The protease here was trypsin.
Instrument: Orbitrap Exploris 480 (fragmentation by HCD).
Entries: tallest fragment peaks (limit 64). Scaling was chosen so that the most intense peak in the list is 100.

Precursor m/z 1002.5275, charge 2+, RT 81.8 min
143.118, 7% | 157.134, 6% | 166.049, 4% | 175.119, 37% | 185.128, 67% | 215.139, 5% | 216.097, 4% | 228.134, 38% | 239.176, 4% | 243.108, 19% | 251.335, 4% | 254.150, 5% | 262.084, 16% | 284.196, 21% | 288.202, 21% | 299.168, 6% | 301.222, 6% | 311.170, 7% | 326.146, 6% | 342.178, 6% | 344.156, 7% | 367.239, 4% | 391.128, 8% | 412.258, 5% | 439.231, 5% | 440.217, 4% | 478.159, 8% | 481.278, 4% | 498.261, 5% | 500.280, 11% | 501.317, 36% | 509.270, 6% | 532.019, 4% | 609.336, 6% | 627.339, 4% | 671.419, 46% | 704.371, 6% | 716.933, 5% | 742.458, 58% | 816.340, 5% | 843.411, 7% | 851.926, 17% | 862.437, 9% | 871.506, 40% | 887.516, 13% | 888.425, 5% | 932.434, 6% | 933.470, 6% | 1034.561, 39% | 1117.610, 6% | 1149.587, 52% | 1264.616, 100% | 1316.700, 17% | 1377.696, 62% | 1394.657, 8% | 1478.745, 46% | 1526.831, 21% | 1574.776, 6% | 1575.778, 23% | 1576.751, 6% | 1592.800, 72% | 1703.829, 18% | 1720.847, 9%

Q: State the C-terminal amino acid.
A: Arginine (R)

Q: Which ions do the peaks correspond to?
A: 175.119 y1, 288.202 y2, 501.317 y4, 671.419 y6, 742.458 y7, 871.506 y8, 1034.561 y9, 1149.587 y10, 1264.616 y11, 1377.696 y12, 1478.745 y13, 1592.800 y14, 1720.847 y15, 185.128 b2, 284.196 b3, 412.258 b4, 627.339 b6, 1574.776 y14-H2O, 1575.778 y14-NH3, 1703.829 y15-NH3, 851.926 y15-H2O^2+, 509.270 b5-NH3, 609.336 b6-H2O, 157.134 a2, 215.139 TL internal, 216.097 NT internal, 228.134 VQ internal, 243.108 QN internal, 299.168 AVQ internal, 326.146 QNT-H2O internal, 342.178 VQN internal, 344.156 QNT internal

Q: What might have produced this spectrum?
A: LAVQNTLN(deam)DYEAGINVLR
Estimated probability: 0.99

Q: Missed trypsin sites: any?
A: No missed cleavages.